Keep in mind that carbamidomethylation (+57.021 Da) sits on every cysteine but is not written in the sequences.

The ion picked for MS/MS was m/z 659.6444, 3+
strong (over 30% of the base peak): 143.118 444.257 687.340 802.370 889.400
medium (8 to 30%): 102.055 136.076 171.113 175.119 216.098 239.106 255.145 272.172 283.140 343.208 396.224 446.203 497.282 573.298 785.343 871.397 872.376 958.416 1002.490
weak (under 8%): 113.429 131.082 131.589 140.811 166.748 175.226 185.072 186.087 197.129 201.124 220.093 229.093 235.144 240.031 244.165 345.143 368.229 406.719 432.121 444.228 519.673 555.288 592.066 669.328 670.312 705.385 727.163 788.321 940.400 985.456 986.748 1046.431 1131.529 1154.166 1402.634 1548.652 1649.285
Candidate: AVTNNSGTTEISDNETAPR
Conf.: high, 99%
Also possible: n/a
Mods: none | Calculated mass: 1975.9083 Da | Precursor error: +1.6 ppm | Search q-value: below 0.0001
Fragment assignments: 102.055: immonium E; 143.118: a2+; 171.113: b2+; 175.119: y1+; 201.124: internal-VT; 216.098: internal-TN; 229.093: internal-NN; 244.165: a3+; 255.145: y2-NH3+; 272.172: y2+; 343.208: y3+; 345.143: internal-NET; 444.257: y4+; 555.288: y5-H2O+; 573.298: y5+; 669.328: y6-H2O+; 670.312: y6-NH3+; 687.340: y6+; 785.343: y7-NH3+; 802.370: y7+; 871.397: y8-H2O+; 872.376: y8-NH3+; 889.400: y8+; 958.416: b10-NH3+; 985.456: y9-NH3+; 1002.490: y9+; 1131.529: y10+

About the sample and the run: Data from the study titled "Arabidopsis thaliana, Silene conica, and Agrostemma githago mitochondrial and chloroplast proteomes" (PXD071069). Sample details: organism: Arabidopsis thaliana; strain: Col-0; material: purified chloroplasts from rosette leaves; time: about 9 weeks after sowing; medium: potting mix, short day (10 h light); extract: PreOmics iST lysis, S-trap tryptic digest. Digestion enzyme: trypsin. The mass spectrometer used was Q Exactive HF, with HCD as the fragmentation method.